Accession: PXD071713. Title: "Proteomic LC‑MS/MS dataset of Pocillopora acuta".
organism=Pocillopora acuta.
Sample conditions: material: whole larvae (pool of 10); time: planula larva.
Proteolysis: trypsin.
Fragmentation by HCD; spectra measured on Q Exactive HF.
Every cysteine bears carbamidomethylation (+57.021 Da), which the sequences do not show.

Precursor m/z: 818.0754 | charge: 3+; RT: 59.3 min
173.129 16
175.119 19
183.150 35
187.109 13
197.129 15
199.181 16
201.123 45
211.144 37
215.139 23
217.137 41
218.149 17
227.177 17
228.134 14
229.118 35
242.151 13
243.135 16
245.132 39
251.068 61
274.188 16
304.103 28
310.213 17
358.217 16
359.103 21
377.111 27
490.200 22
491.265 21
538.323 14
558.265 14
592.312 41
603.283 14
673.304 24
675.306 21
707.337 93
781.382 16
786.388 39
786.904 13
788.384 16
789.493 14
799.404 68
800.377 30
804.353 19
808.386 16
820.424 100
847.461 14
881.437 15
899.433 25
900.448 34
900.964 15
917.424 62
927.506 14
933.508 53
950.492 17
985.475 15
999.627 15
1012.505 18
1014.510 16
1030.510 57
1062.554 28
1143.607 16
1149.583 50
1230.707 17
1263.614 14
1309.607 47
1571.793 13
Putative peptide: MLLSDDLELICSELLDTCLAK
P(correct): 0.99
Modifications: only the fixed ones
Molecular formula: C104H178N24O37S3
Calculated mass: 2451.1947 Da
Precursor error: +3.9 ppm
Share of listed intensity explained: 56%
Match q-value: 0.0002
Precursor neutral mass: 2451.204 Da
Peak assignments:
173.129 16 ?
175.119 19 ?
183.150 35 ?
187.109 13 ?
197.129 15 ?
199.181 16 LL-CO internal
201.123 45 y2-NH3+
211.144 37 ?
215.139 23 LE-CO internal
217.137 41 a2+
218.149 17 y2+
227.177 17 LL internal
228.134 14 ?
229.118 35 DL internal
242.151 13 ?
243.135 16 LE internal
245.132 39 b2+
251.068 61 ?
274.188 16 ?
304.103 28 ?
310.213 17 ?
358.217 16 b3+
359.103 21 CSE-H2O internal
377.111 27 CSE internal
490.200 22 ICSE internal
491.265 21 y4+
538.323 14 ?
558.265 14 ?
592.312 41 y5+
603.283 14 ?
673.304 24 ?
675.306 21 b6+
707.337 93 y6+
781.382 16 ?
786.388 39 ?
786.904 13 ?
788.384 16 b7+
789.493 14 ?
799.404 68 ?
800.377 30 ?
804.353 19 ?
808.386 16 ?
820.424 100 y7+
847.461 14 ?
881.437 15 ?
899.433 25 b8-H2O+
900.448 34 ?
900.964 15 ?
917.424 62 b8+
927.506 14 ?
933.508 53 y8+
950.492 17 ?
985.475 15 ?
999.627 15 ?
1012.505 18 b9-H2O+
1014.510 16 ?
1030.510 57 b9+
1062.554 28 y9+
1143.607 16 b10+
1149.583 50 y10+
1230.707 17 ?
1263.614 14 ?
1309.607 47 y11+
1571.793 13 ?